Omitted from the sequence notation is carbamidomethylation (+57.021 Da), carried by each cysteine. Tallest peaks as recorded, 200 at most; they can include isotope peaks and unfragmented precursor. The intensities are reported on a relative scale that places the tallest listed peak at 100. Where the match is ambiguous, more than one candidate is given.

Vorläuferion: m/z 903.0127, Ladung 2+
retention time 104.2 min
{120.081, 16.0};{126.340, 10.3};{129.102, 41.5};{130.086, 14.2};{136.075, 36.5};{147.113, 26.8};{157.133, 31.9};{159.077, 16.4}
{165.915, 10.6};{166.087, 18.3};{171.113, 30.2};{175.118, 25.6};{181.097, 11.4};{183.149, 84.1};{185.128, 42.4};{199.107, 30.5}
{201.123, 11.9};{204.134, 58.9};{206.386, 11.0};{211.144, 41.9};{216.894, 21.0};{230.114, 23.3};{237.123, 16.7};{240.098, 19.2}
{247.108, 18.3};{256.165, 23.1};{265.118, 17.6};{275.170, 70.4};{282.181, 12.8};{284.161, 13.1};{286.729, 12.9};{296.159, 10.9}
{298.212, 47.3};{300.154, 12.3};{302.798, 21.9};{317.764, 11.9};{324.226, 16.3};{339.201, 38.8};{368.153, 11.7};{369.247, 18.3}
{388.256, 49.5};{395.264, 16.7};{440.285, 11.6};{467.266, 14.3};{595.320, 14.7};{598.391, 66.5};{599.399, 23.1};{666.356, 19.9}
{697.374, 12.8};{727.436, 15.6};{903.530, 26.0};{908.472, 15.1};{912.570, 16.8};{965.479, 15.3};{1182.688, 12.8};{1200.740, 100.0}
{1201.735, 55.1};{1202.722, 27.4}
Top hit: TPTPIQQQAIEPILAGK
Estimated confidence: near certain
Modifications: none | Calculated monoisotopic mass: 1804.0094 Da | Mass error: +0.8 ppm | Precursor neutral mass: 1804.011 Da
Explained peaks: 129.102 = y1-H2O; 130.086 = y1-NH3; 147.113 = y1; 171.113 = a2; 181.097 = b2-H2O; 199.107 = b2; 204.134 = y2; 275.170 = y3; 296.159 = internal PTP; 298.212 = internal ILA; 300.154 = b3; 324.226 = internal PIL; 339.201 = internal PIQ; 388.256 = y4; 395.264 = internal PILA; 595.320 = internal PIQQQ; 598.391 = y6; 599.399 = y6 M+1; 666.356 = internal PIQQQA; 727.436 = y7

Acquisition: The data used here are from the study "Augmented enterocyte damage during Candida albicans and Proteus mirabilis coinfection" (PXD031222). Organisms in this study: Candida albicans and Proteus mirabilis HI4320. Conditions of this sample: strain: HI4320; medium: KBM cell culture medium; treatment: none (unconditioned medium); time: 5 h. Enzyme: trypsin. Measured on Q Exactive HF.